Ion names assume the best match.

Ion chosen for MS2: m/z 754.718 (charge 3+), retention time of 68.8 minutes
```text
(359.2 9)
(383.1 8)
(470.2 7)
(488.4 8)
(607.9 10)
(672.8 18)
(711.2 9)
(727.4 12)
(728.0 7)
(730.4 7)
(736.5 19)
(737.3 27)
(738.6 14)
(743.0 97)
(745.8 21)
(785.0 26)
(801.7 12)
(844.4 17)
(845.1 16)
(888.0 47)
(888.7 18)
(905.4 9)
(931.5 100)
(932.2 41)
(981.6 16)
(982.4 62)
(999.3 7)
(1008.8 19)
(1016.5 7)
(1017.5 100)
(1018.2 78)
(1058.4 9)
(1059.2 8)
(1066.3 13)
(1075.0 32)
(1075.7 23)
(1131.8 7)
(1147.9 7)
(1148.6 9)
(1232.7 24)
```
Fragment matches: 738.6 y6, 730.4 y13^2+, 844.4 y15^2+ +LD, 888.0 y16^2+ +S, 931.5 y17^2+ +S, 1017.5 y19^2+ +AT, 1075.0 y20^2+ +D, 488.4 b5, 999.3 b19^2+, 1008.8 y19-18^2+, 1066.3 y20-18^2+, 470.2 b5-18, 982.4 y8 or y18^2+
Best match: IDATSSLDSNAAK[Label:13C(6)]DEEITELK[Label:13C(6)]
Chance of being right: 99%
Not ruled out: -
Calculated mass: 2261.1313 Da
Cleavages seen: 8 of 20
Species: Saccharomyces cerevisiae
Order not shown by the fragments: A3-T4, L7-D8, S9-E15, E16-E19, L20-K21

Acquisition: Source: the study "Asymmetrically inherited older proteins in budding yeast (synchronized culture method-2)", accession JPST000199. The sample originates from Saccharomyces cerevisiae. Sample conditions: run type: fraction series; material: mother cells; time: one synchronized cell cycle from virgin G1 cells; fraction: 2. Cleaved with trypsin. The data come from LTQ Orbitrap. Fragment masses are of low resolution, good to about 0.5 m/z.